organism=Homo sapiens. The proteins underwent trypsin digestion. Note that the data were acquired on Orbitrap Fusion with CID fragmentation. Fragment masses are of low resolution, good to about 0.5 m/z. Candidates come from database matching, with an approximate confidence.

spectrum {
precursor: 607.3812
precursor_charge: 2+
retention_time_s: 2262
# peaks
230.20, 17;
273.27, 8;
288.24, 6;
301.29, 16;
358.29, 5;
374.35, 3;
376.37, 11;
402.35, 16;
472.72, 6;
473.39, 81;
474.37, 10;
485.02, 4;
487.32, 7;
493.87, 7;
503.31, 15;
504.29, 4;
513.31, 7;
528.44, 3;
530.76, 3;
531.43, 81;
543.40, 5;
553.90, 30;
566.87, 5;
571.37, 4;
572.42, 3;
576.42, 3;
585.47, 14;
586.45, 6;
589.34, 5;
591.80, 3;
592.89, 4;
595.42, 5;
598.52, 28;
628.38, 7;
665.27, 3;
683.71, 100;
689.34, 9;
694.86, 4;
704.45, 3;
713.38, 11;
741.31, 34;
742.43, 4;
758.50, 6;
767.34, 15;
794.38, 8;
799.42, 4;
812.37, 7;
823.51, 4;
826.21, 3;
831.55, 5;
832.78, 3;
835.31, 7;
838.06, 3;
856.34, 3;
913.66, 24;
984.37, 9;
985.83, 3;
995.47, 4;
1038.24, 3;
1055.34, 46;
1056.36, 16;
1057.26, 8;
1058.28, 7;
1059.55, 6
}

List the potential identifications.
(tmt)-ATEPLPK(tmt)
Conf.: almost certain, 99%

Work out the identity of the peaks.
[(683.71, "y4+"), (531.43, "b3+"), (473.39, "y2+"), (598.52, "parent-H2O++"), (913.66, "y6+"), (301.29, "b1+"), (402.35, "b2+"), (503.31, "a3+"), (376.37, "y1+"), (474.37, "y2+ M+1"), (273.27, "a1+"), (513.31, "b3-H2O+"), (628.38, "b4+"), (586.45, "y3+"), (358.29, "y1-H2O+"), (374.35, "a2+")]

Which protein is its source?
Glycine amidinotransferase, mitochondrial (GATM, P50440), residues 56 to 62.

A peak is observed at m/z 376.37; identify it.
Ion y1+ is the peak at m/z 376.37: the last residue (K), charge 1+.

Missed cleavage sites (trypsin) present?
No, none.